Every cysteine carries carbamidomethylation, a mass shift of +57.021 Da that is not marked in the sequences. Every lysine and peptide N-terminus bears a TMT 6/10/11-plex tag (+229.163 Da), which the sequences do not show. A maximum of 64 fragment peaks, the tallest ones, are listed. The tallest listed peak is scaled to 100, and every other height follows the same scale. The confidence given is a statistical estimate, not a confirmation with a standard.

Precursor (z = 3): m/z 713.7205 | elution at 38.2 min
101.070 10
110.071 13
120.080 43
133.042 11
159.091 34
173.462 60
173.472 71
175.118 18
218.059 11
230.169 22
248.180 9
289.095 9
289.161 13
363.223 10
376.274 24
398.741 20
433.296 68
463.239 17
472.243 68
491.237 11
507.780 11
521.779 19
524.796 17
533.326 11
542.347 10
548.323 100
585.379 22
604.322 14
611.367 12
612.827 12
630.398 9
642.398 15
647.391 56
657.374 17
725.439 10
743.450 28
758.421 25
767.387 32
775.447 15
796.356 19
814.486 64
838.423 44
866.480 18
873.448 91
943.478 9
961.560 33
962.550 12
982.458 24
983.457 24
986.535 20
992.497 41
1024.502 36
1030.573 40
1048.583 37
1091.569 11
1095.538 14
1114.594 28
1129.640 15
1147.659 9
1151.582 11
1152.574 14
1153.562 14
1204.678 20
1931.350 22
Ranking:
1. EILGTAFSVGCQVDGK | 99%
Chemical formula: C88[13C]8H157N21[15N]2O29S | Theoretical neutral mass: 2138.1447 Da | Protein match: 60S ribosomal protein L12-like protein (CTHT_0066380, G0SGH8) | Protein's organism: Chaetomium thermophilum | Measured neutral mass: 2138.140 Da | Residues whose order the peaks leave open: E1-L3
What each peak is:
101.070  immonium Q
120.080  immonium F
133.042  immonium C(cam)
218.059  internal-GC
230.169  whole tag
289.095  internal-CQ
376.274  y1
433.296  y2
548.323  y3
585.379  b3
642.398  b4
647.391  y4
725.439  b5-H2O
743.450  b5
758.421  y5-NH3
775.447  y5
814.486  b6
961.560  b7
992.497  y7
1030.573  b8-H2O
1048.583  b8
1091.569  y8
1129.640  b9-H2O
1147.659  b9
1204.678  b10

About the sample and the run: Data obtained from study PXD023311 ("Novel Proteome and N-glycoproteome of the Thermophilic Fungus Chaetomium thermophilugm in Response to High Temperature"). Sample from Thermochaetoides thermophila. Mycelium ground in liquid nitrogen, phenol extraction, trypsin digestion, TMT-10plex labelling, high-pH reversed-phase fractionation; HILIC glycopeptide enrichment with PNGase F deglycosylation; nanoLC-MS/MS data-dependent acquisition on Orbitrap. Experimental condition: strain: CGMCC 3.17990; material: mycelium; medium: CCM medium; time: 3 days growth; temperature: 30, 50 and 55 °C mixed in one TMT set; fraction: 9. Digested with trypsin. For these measurements the instrument was Q Exactive Plus and fragmentation was done by HCD.